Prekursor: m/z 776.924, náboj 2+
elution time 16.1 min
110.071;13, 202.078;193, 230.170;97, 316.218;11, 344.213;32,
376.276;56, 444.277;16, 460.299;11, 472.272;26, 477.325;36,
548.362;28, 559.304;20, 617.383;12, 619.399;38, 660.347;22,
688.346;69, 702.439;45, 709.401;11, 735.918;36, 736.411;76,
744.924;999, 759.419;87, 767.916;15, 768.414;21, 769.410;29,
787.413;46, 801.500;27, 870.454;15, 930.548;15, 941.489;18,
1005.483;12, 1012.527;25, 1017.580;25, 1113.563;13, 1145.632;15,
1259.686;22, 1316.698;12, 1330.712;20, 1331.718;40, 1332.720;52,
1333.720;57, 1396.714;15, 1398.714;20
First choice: [+229.1629]-NQSEVM[+15.9949]AATK[+229.1629]
Assignment confidence: 0.99
Modifications: a TMT 6/10/11-plex tag on the N-terminus, oxidation on M6 and a TMT 6/10/11-plex tag on K10; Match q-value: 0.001
Ion assignments: prec-CH4SO++ = 744.924; whole tag = 230.170; a5 = 759.419; b4 = 688.346; y1 = 376.276; b5 = 787.413; y5-CH4SO = 702.439; y4 = 619.399; y2 = 477.325; b1 = 344.213; b5-H2O = 769.410; y3 = 548.362; y6-CH4SO = 801.500; b2 = 472.272; y8-CH4SO = 1017.580; b8-CH4SO = 1012.527; a4 = 660.347; prec-NH3++ = 768.414; b3 = 559.304; b7-CH4SO = 941.489; a2 = 444.277; y7-CH4SO = 930.548; prec-H2O++ = 767.916; y9-CH4SO = 1145.632; b6-CH4SO = 870.454; b7 = 1005.483; a1 = 316.218; y2-NH3 = 460.299

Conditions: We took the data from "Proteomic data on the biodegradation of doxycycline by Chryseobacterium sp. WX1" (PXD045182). The origin of the sample is Chryseobacterium sp. P567. Recorded for this sample: strain: WX1; material: cells; time: 24 h; medium: doxycycline degradation medium. Peptides were produced with trypsin as the protease. Fragment spectra were generated by HCD and measured on Orbitrap Exploris 480.